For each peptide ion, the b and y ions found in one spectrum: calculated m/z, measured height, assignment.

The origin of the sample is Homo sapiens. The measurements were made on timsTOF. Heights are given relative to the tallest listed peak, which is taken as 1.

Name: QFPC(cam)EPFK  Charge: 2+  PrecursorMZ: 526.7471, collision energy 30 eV
276.134 0.363 "b2"
373.187 0.374 "b3"
391.234 0.406 "y3"
520.277 0.245 "y4"
662.260 0.293 "b5"
680.307 0.352 "y5"
777.360 1.000 "y6"
906.381 0.245 "b7"
924.428 0.322 "y7"

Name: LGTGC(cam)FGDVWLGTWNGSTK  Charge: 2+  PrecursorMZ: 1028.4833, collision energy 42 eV
335.193 0.353 "y3"
392.214 0.453 "y4"
489.213 0.412 "b5"
636.281 0.488 "b6"
692.336 0.665 "y6"
793.384 0.577 "y7"
808.329 0.406 "b8"
850.405 1.000 "y8"
907.398 0.665 "b9"
963.489 0.412 "y9"
1093.477 0.376 "b10"
1149.569 0.188 "y10"
1206.561 0.523 "b11"
1248.637 0.512 "y11"
1263.583 0.382 "b12"
1420.686 0.247 "y13"

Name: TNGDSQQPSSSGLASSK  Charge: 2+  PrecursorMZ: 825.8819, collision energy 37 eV
234.145 1.000 "y2"
273.119 0.316 "b3"
321.177 0.325 "y3"
388.146 0.330 "b4"
392.214 0.528 "y4"
475.178 0.354 "b5"
505.298 0.523 "y5"
562.320 0.358 "y6"
603.237 0.745 "b6"
649.352 0.363 "y7"
731.295 0.406 "b7"
736.384 0.132 "y8"
823.416 0.212 "y9"
828.348 0.514 "b8"
915.380 0.175 "b9"
920.468 0.377 "y10"
1048.527 0.358 "y11"
1089.444 0.514 "b11"
1146.466 0.231 "b12"
1176.585 0.274 "y12"
1259.550 0.179 "b13"
1263.618 0.245 "y13"
1330.587 0.278 "b14"
1417.619 0.208 "b15"
1435.666 0.519 "y15"

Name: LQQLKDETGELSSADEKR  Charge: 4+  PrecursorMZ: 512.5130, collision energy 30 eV
242.150 0.477 "b2"
303.214 0.647 "y2"
353.180 0.435 "y6^2"
370.208 0.207 "b3"
396.696 1.000 "y7^2"
428.232 0.316 "b7^2"
432.257 0.311 "y3"
453.238 0.389 "y8^2"
483.293 0.477 "b4"
546.270 0.497 "y10^2"
547.283 0.762 "y4"
571.788 0.456 "b10^2"
596.794 0.803 "y11^2"
618.321 0.451 "y5"
661.315 0.492 "y12^2"
705.353 0.466 "y6"
718.829 0.285 "y13^2"
782.876 0.694 "y14^2"
792.385 0.736 "y7"
808.394 0.202 "b15^2"
855.457 0.435 "b7"
905.469 0.306 "y8"
1091.533 0.238 "y10"
1142.569 0.290 "b10"

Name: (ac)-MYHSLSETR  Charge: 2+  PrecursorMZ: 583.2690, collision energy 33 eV
276.167 0.259 "y2"
337.122 0.336 "b2"
405.209 0.695 "y3"
474.181 0.195 "b3"
492.241 0.382 "y4"
561.213 0.523 "b4"
605.325 0.705 "y5"
674.297 0.427 "b5"
692.357 0.477 "y6"
761.329 0.214 "b6"
829.416 1.000 "y7"
890.371 0.182 "b7"
991.419 0.273 "b8"
992.480 0.132 "y8"

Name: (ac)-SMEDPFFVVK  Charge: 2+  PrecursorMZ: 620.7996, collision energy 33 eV
261.090 0.403 "b2"
345.250 0.568 "y3"
492.318 0.335 "y4"
505.160 0.255 "b4"
602.213 0.203 "b5"
639.386 0.148 "y5"
736.439 1.000 "y6"
749.281 0.290 "b6"
851.466 0.513 "y7"
896.349 0.103 "b7"
980.509 0.400 "y8"
995.418 0.181 "b8"
1111.549 0.135 "y9"

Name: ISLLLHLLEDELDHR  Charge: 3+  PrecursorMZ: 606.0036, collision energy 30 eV
312.178 0.644 "y2"
314.207 0.255 "b3"
427.205 0.553 "y3"
513.746 0.447 "y8^2"
540.289 0.346 "y4"
540.376 0.266 "b5"
638.818 0.356 "y10^2"
669.331 0.500 "y5"
677.434 0.245 "b6"
695.360 0.410 "y11^2"
751.902 0.803 "y12^2"
752.917 0.537 "b13^2"
784.358 0.309 "y6"
790.519 0.245 "b7"
808.444 0.500 "y13^2"
851.960 1.000 "y14^2"
903.603 0.197 "b8"
913.401 0.458 "y7"
1026.485 0.356 "y8"
1032.645 0.245 "b9"
1139.569 0.324 "y9"

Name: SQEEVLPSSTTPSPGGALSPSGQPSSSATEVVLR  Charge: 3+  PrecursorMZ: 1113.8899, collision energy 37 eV
288.203 0.435 "y2"
345.140 0.308 "b3"
387.271 0.380 "y3"
474.183 0.326 "b4"
486.340 0.149 "y4"
573.251 0.293 "b5"
573.312 0.703 "y11^2"
637.341 0.333 "y12^2"
665.852 0.207 "y13^2"
686.336 1.000 "b6"
716.430 0.174 "y6"
757.894 0.562 "y15^2"
783.388 0.225 "b7"
787.467 0.210 "y7"
801.410 0.623 "y16^2"
857.952 0.348 "y17^2"
870.420 0.232 "b8"
874.499 0.279 "y8"
893.471 0.199 "y18^2"
957.452 0.210 "b9"
961.531 0.181 "y9"
999.019 0.268 "y21^2"
1042.535 0.304 "y22^2"
1058.500 0.388 "b10"
1091.061 0.362 "y23^2"
1141.585 0.210 "y24^2"
1145.616 0.286 "y11"
1159.548 0.268 "b11"
1192.109 0.203 "y25^2"
1235.625 0.174 "y26^2"
1273.675 0.159 "y12"
1279.141 0.380 "y27^2"
1327.667 0.417 "y28^2"
1330.696 0.257 "y13"
1343.633 0.210 "b13"
1384.209 0.264 "y29^2"
1417.728 0.152 "y14"
1433.743 0.214 "y30^2"
1498.265 0.203 "y31^2"
1514.781 0.257 "y15"
1601.813 0.326 "y16"

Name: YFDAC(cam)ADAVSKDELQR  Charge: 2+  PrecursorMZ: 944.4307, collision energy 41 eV
416.262 0.676 "y3"
875.458 0.919 "y7"
974.527 0.878 "y8"
1013.403 1.000 "b9"
1045.564 0.729 "y9"
1160.591 0.959 "y10"